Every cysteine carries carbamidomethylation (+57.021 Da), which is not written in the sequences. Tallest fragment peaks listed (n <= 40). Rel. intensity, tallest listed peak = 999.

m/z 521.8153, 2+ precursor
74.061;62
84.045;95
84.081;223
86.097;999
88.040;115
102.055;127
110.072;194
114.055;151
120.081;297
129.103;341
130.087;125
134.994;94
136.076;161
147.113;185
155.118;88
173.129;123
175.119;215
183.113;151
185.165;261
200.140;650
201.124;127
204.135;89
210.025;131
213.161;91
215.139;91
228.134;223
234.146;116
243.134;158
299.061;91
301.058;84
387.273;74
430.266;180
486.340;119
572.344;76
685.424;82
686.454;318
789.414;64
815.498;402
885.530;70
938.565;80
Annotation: 175.119 y1, 387.273 y3, 486.340 y4, 686.454 y6, 815.498 y7, 228.134 b2, 200.140 a2, 173.129 SI-28 internal, 183.113 SI-18 internal, 185.165 IV-28 internal, 201.124 SI internal, 213.161 IV internal, 215.139 LE-28 internal, 243.134 LE internal, 84.045 imm(E-18), 86.097 imm(L/I), 102.055 imm(E)
Top hit: NLESIVLVR - 99%
Modifications: none
Formula: C46H83N13O14
Bonds covered: 5 of 8
Source protein: Aspartate--tRNA ligase, cytoplasmic (DPS1, P04802)
Protein positions: 161-169
Species: Saccharomyces cerevisiae
Cleavage: one end was not made by the enzyme
Stretches of unproven order: N1-L2, S4-I5, L7-V8

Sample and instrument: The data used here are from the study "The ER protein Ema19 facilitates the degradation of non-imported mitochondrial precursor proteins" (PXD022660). Organisms in this study: Chlamydomonas reinhardtii and Saccharomyces cerevisiae. Protein digestion was performed with trypsin. The data come from Q Exactive HF. Multiply charged fragments may be listed at their singly charged m/z, since the data were charge-deconvoluted.